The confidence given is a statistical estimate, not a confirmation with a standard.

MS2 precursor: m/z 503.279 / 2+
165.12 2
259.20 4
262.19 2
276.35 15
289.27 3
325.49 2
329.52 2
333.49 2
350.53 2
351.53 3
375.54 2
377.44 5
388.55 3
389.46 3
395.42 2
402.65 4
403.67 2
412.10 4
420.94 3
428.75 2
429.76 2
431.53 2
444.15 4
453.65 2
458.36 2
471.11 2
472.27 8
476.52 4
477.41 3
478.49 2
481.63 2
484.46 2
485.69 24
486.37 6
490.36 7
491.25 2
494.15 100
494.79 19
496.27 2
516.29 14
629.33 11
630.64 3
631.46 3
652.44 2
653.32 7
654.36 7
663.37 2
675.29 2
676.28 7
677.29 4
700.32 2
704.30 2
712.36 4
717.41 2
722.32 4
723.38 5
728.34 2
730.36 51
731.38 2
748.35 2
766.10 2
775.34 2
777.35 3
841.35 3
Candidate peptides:
#1 FQTLNINR, probability 0.99
Modifications: none
Calculated monoisotopic mass: 1004.5403 Da
Explained intensity: 55%
Measured neutral mass: 1004.543 Da
Stretches of unproven order: F1-Q2, N5-I6, N7-R8
Fragment assignments: 494.15 = parent-H2O++; 730.36 = y6; 276.35 = b2; 516.29 = y4; 629.33 = y5; 472.27 = b4-H2O; 490.36 = b4; 377.44 = b3; 259.20 = b2-NH3; 289.27 = y2; 491.25 = b4 13C; 731.38 = y6 13C

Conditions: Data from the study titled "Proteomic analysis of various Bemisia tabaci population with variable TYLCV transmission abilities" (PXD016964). Taxonomy: Bemisia tabaci. The sample: material: whole adult insects; medium: cotton seedlings. Cleaved with trypsin. The instrument was LTQ Orbitrap Velos. Fragment m/z values are accurate only to about 0.5.